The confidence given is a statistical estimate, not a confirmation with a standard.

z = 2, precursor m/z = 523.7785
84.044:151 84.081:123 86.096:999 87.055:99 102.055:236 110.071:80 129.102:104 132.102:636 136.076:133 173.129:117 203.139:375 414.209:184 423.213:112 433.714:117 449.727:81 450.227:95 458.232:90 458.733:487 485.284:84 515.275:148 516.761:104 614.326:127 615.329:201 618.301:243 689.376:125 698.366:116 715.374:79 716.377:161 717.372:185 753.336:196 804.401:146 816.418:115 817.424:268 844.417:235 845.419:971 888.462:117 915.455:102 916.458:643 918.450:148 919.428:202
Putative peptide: RLSQETEAL
Est. probability: 0.99
Formula: C43H75N13O17
Calculated mass: 1045.5404 Da
Share of listed intensity explained: 36%
Cleavages seen: 5 of 8
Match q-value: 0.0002
Source protein: Nucleobindin-1 (NUCB1, Q02818)
Location: 367-375
Protein's organism: Homo sapiens
Order not shown by the fragments: R1-Q4
Ion assignments: 84.044 = immonium E-18, 86.096 = immonium L/I, 102.055 = immonium E, 132.102 = y1, 203.139 = y2, 458.232 = b8(2+), 485.284 = b4, 614.326 = b5, 715.374 = b6, 816.418 = a7, 844.417 = b7, 915.455 = b8

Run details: The specimen is from Homo sapiens. Experimental condition: run type: fraction series; strain: SK-N-MC expressing HLA-A*02:01; material: cells; health: Ewing sarcoma; treatment: interferon gamma; dose: 100 IU/mL; time: 24 h; extract: HLA class I peptides (bb7.2 immunoprecipitation); fraction: 3. Digestion protocol: none (no protease). The mass spectrometer used was Orbitrap Fusion, with HCD as the fragmentation method.